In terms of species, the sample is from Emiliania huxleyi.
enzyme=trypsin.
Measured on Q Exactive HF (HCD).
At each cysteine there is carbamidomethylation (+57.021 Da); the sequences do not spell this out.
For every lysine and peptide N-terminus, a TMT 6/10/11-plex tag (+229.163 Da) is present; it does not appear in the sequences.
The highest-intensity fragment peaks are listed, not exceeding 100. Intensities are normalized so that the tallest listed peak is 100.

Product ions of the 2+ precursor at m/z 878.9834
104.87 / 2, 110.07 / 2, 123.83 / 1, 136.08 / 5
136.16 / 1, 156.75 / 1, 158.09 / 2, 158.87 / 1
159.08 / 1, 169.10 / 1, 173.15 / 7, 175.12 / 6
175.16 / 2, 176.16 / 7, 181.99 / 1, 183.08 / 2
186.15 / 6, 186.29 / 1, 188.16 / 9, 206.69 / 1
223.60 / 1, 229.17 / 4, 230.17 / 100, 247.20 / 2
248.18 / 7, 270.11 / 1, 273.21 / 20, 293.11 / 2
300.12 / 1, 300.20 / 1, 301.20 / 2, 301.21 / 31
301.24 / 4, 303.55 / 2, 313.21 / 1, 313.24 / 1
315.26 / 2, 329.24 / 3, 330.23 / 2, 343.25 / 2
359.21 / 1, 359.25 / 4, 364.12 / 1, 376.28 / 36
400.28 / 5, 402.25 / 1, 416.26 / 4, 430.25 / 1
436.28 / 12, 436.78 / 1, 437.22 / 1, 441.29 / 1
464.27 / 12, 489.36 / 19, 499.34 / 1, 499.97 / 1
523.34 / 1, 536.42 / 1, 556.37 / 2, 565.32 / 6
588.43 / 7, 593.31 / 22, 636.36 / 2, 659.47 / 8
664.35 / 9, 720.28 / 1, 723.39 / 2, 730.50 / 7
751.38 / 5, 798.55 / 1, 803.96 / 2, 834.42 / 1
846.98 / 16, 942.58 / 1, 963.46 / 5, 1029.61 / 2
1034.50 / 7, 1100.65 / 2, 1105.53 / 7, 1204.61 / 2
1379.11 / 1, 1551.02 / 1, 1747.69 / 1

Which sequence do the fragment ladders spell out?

With a charge of 2+, the precursor at m/z 878.9834 amounts to 1755.952 Da as a neutral molecule.

From the C-terminus, the y series, with water plus one proton (19.018) as its origin:
y1 376.28: +357.26 = K(+229.16)
y2 489.36: +113.08 = L/I
y3 588.43: +99.07 = V
y4 659.47: +71.04 = A
y5 730.50: +71.03 = A
Interval from the last y ion to the full peptide (MH+): 1026.46 = an open gap

The b-ion series, read from the N-terminus, with a start of 1.007 (one proton):
b1 301.21: +300.20 = A with the terminal +229.16
b2 464.27: +163.06 = Y
b3 593.31: +129.04 = E
b4 664.35: +71.04 = A
b5 751.38: +87.03 = S

Joining the ladders at b 751.38 and y 730.50: 276.09 = a gap (could be E + M(+15.99), in either order)

These singly charged ions give only part of the sequence: AYEAS[276.09 Da]AAVLK. Each L may be isoleucine.

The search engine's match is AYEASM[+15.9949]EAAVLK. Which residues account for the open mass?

The gap of 276.09 is M[+15.9949]E, calculated 276.078.
Total: 1755.948 Da calculated, 1755.952 Da from the precursor.

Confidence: 0.99
Peak identities: 376.28 y1; 489.36 y2; 588.43 y3; 659.47 y4; 730.50 y5; 301.21 b1; 464.27 b2; 593.31 b3; 664.35 b4; 751.38 b5; 359.25 y1-NH3; 942.58 y7-CH4SO; 1029.61 y8-CH4SO; 1100.65 y9-CH4SO; 834.42 b6-CH4SO; 963.46 b7-CH4SO; 1034.50 b8-CH4SO; 1105.53 b9-CH4SO; 1204.61 b10-CH4SO; 273.21 a1; 436.28 a2; 565.32 a3; 636.36 a4; 723.39 a5; 846.98 parent-CH4SO²⁺; 159.08 int AS; 293.11 int YE; 364.12 int SM[+15.9949]E; 136.08 imm. Y; 230.17 cleaved tag